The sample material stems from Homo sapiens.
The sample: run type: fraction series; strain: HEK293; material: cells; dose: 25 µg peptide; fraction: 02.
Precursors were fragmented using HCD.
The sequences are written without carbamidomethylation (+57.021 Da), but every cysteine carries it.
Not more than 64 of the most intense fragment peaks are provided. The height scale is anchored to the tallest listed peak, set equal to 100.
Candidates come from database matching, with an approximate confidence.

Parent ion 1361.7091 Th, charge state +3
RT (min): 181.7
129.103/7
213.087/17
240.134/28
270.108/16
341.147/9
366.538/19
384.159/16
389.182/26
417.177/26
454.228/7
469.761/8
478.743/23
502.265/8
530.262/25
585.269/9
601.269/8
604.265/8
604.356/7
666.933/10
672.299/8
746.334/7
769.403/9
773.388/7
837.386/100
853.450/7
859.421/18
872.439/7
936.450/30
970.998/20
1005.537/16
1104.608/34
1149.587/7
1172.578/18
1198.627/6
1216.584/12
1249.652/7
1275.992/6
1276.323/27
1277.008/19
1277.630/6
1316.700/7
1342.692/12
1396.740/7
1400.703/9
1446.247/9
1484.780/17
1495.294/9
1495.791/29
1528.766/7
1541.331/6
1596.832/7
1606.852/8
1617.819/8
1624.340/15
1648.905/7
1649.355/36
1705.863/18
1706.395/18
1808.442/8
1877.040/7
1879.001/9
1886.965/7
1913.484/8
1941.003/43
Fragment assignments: 240.134 is b_3-H2O+, 270.108 is internal-PDG, 341.147 is internal-PDQ, 384.159 is y_3+, 389.182 is internal-PQY, 417.177 is internal-PDGF, 454.228 is internal-PDQL, 502.265 is internal-PQYI, 530.262 is internal-PDGFL, 601.269 is internal-PDQLM(+15.99), 672.299 is internal-PDQLM(+15.99)A, 769.403 is b_8-H2O+, 773.388 is y_7-CH4SO+, 837.386 is y_7+, 936.450 is y_8+, 970.998 is y_17++, 1149.587 is y_21++, 1172.578 is y_10+, 1275.992 is y_35+++, 1276.323 is y_35+++ iso1, 1342.692 is y_12+, 1596.832 is y_29-NH3++, 1913.484 is y_35++, 1941.003 is y_17+
Likeliest peptide: ASVPDGFLSELTQQLAQATGKPPQYIAVHVVPDQLM(+15.99)AF
Reliability: tentative
Precursor neutral mass: 4082.105 Da